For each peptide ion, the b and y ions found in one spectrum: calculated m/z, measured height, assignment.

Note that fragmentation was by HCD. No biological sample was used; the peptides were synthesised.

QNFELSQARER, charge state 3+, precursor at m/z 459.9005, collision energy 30
-----
mz 175.119 intens 21 <y1>
mz 243.109 intens 4 <b2>
mz 266.154 intens 3 <y4++>
mz 304.162 intens 1 <y2>
mz 330.183 intens 6 <y5++>
mz 373.699 intens 48 <y6++>
mz 430.241 intens 100 <y7++>
mz 460.263 intens 27 <y3>
mz 494.762 intens 68 <y8++>
mz 568.296 intens 70 <y9++>
mz 602.291 intens 1 <b10++>
mz 625.318 intens 24 <y10++>
-----

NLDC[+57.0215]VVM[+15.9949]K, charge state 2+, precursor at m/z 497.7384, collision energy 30
-----
mz 147.113 intens 9 <y1>
mz 228.134 intens 27 <b2>
mz 294.148 intens 28 <y2>
mz 326.661 intens 3 <y5++>
mz 343.161 intens 6 <b3>
mz 393.217 intens 23 <y3>
mz 440.717 intens 4 <y7++>
mz 492.285 intens 11 <y4>
mz 602.260 intens 2 <b5>
mz 652.316 intens 32 <y5>
mz 767.343 intens 100 <y6>
mz 880.427 intens 4 <y7>
-----

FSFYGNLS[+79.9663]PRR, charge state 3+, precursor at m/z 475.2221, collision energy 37
-----
mz 175.119 intens 100 <y1>
mz 214.640 intens 12 <y3++>
mz 235.108 intens 58 <b2>
mz 428.273 intens 16 <y3>
-----

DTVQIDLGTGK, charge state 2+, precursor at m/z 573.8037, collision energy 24
-----
mz 147.113 intens 2 <y1>
mz 204.134 intens 7 <y2>
mz 217.082 intens 29 <b2>
mz 305.182 intens 4 <y3>
mz 316.150 intens 13 <b3>
mz 362.203 intens 12 <y4>
mz 416.232 intens 11 <y8++>
mz 444.209 intens 20 <b4>
mz 465.766 intens 38 <y9++>
mz 475.287 intens 10 <y5>
mz 516.290 intens 2 <y10++>
mz 557.293 intens 8 <b5>
mz 590.314 intens 48 <y6>
mz 672.320 intens 2 <b6>
mz 703.398 intens 76 <y7>
mz 785.404 intens 2 <b7>
mz 831.457 intens 100 <y8>
mz 842.425 intens 1 <b8>
mz 930.525 intens 28 <y9>
mz 943.473 intens 2 <b9>
-----

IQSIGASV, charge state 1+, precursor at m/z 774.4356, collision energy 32
-----
mz 205.118 intens 16 <y2>
mz 242.150 intens 75 <b2>
mz 276.155 intens 5 <y3>
mz 329.182 intens 100 <b3>
mz 333.177 intens 9 <y4>
mz 442.266 intens 7 <b4>
mz 446.261 intens 14 <y5>
mz 499.287 intens 3 <b5>
mz 533.293 intens 10 <y6>
mz 570.325 intens 5 <b6>
mz 657.357 intens 2 <b7>
mz 661.352 intens 1 <y7>
-----

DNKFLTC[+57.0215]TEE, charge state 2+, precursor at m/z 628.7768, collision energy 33
-----
mz 148.060 intens 100 <y1>
mz 230.077 intens 20 <b2>
mz 277.103 intens 19 <y2>
mz 358.172 intens 32 <b3>
mz 360.190 intens 13 <b6++>
mz 378.151 intens 26 <y3>
mz 505.241 intens 63 <b4>
mz 538.181 intens 16 <y4>
mz 618.325 intens 56 <b5>
mz 639.229 intens 9 <y5>
mz 719.372 intens 23 <b6>
mz 879.403 intens 8 <b7>
mz 980.451 intens 4 <b8>
mz 1027.476 intens 7 <y8>
mz 1109.493 intens 3 <b9>
-----

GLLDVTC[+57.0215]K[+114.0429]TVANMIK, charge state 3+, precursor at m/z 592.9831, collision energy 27
-----
mz 147.113 intens 12 <y1>
mz 171.113 intens 32 <b2>
mz 260.197 intens 8 <y2>
mz 284.197 intens 9 <b3>
mz 338.197 intens 2 <y6++>
mz 391.237 intens 3 <y3>
mz 399.224 intens 7 <b4>
mz 498.292 intens 6 <b5>
mz 501.258 intens 2 <b8++>
mz 505.280 intens 11 <y4>
mz 509.789 intens 7 <y8++>
mz 551.782 intens 2 <b9++>
mz 576.317 intens 41 <y5>
mz 589.805 intens 22 <y9++>
mz 599.340 intens 3 <b6>
mz 640.328 intens 54 <y10++>
mz 675.386 intens 20 <y6>
mz 689.863 intens 29 <y11++>
mz 747.376 intens 74 <y12++>
mz 759.376 intens 5 <b13++>
mz 776.433 intens 33 <y7>
mz 803.918 intens 100 <y13++>
mz 815.918 intens 2 <b14++>
mz 1018.571 intens 9 <y8>
mz 1102.556 intens 5 <b9>
mz 1178.602 intens 8 <y9>
mz 1279.650 intens 6 <y10>
-----

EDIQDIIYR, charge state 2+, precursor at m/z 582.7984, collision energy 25
-----
mz 175.119 intens 19 <y1>
mz 245.077 intens 53 <b2>
mz 338.182 intens 63 <y2>
mz 358.161 intens 15 <b3>
mz 404.222 intens 19 <y6++>
mz 451.266 intens 86 <y3>
mz 460.764 intens 28 <y7++>
mz 486.219 intens 5 <b4>
mz 564.350 intens 38 <y4>
mz 601.246 intens 7 <b5>
mz 679.377 intens 100 <y5>
mz 714.330 intens 4 <b6>
mz 807.436 intens 69 <y6>
mz 827.415 intens 1 <b7>
mz 920.520 intens 14 <y7>
mz 1035.547 intens 3 <y8>
-----

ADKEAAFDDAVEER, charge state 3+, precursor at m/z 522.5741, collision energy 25
-----
mz 175.119 intens 5 <y1>
mz 187.071 intens 11 <b2>
mz 266.640 intens 16 <y4++>
mz 293.645 intens 2 <b6++>
mz 302.158 intens 5 <y5++>
mz 304.162 intens 18 <y2>
mz 315.166 intens 2 <b3>
mz 359.672 intens 5 <y6++>
mz 367.179 intens 5 <b7++>
mz 417.185 intens 3 <y7++>
mz 424.693 intens 15 <b8++>
mz 433.204 intens 100 <y3>
mz 444.209 intens 3 <b4>
mz 482.206 intens 29 <b9++>
mz 490.720 intens 6 <y8++>
mz 515.246 intens 14 <b5>
mz 517.725 intens 10 <b10++>
mz 532.273 intens 88 <y4>
mz 586.283 intens 39 <b6>
mz 603.310 intens 32 <y5>
mz 690.326 intens 4 <y12++>
mz 718.337 intens 30 <y6>
mz 733.352 intens 13 <b7>
mz 747.839 intens 2 <y13++>
mz 833.364 intens 21 <y7>
mz 848.378 intens 8 <b8>
mz 963.405 intens 15 <b9>
mz 980.432 intens 2 <y8>
mz 1034.443 intens 14 <b10>
-----

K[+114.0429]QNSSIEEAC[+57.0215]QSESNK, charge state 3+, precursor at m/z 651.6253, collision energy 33
-----
mz 147.113 intens 13 <y1>
mz 261.156 intens 17 <y2>
mz 286.643 intens 2 <b4++>
mz 348.188 intens 38 <y3>
mz 371.204 intens 13 <b2>
mz 386.701 intens 2 <b6++>
mz 426.679 intens 20 <y7++>
mz 451.222 intens 10 <b7++>
mz 462.198 intens 3 <y8++>
mz 477.230 intens 22 <y4>
mz 485.247 intens 10 <b3>
mz 515.744 intens 10 <b8++>
mz 551.262 intens 3 <b9++>
mz 564.262 intens 78 <y5>
mz 572.279 intens 13 <b4>
mz 659.311 intens 67 <b5>
mz 692.321 intens 53 <y6>
mz 772.395 intens 64 <b6>
mz 852.352 intens 100 <y7>
mz 901.437 intens 46 <b7>
mz 923.389 intens 62 <y8>
mz 1030.480 intens 18 <b8>
mz 1052.431 intens 37 <y9>
mz 1101.517 intens 17 <b9>
mz 1181.474 intens 25 <y10>
mz 1261.548 intens 3 <b10>
mz 1294.558 intens 2 <y11>
-----